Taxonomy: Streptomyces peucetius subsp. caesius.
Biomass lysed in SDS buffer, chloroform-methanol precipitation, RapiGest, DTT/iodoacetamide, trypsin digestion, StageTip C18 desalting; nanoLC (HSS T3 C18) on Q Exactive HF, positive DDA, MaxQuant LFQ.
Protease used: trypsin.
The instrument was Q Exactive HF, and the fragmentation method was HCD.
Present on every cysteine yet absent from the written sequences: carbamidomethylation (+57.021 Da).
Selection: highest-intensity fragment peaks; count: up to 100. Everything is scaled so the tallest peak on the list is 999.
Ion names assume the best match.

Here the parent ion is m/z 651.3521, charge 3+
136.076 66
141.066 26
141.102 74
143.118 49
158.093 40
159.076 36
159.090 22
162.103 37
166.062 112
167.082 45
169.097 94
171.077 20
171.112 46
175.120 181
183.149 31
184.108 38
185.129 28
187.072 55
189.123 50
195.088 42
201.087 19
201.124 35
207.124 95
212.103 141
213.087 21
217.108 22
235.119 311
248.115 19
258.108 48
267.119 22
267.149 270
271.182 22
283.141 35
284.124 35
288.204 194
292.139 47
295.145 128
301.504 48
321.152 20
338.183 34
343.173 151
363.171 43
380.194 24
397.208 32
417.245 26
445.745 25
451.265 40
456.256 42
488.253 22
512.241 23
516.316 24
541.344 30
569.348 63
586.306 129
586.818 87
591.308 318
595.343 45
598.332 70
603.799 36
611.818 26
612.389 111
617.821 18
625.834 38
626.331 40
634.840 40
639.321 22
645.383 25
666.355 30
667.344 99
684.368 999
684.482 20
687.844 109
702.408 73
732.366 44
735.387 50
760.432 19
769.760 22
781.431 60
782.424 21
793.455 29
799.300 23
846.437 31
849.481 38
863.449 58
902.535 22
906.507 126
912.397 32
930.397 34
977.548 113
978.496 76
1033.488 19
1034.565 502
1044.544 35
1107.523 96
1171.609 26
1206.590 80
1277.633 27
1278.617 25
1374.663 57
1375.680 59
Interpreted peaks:
175.120,y1
288.204,y2
417.245,y3
516.316,y4
702.408,y6
849.481,y7
906.507,y8
977.548,y9
1034.565,y10
1171.609,y11
586.306,y11(2+)
634.840,y12(2+)
343.173,b3
456.256,b4
569.348,b5
684.368,b6
781.431,b7
488.253,b9(2+)
158.093,y1-17
625.834,y12-18(2+)
626.331,y12-17(2+)
666.355,b6-18
667.344,b6-17
541.344,a5
159.076,internal AD-28
187.072,internal AD
195.088,internal HG
207.124,internal PH-28
213.087,internal DP
235.119,internal PH
292.139,internal PHG
Best candidate: RADLLDPHGAGFSVVELR (99%)
Mods: none
Calculated monoisotopic mass: 1951.0276 Da
Precursor error: +3.5 ppm
Share of listed intensity explained: 51%
Bond coverage: 14 of 17
Neutral mass: 1951.034 Da
Stretches of unproven order: R1-D3, S13-V14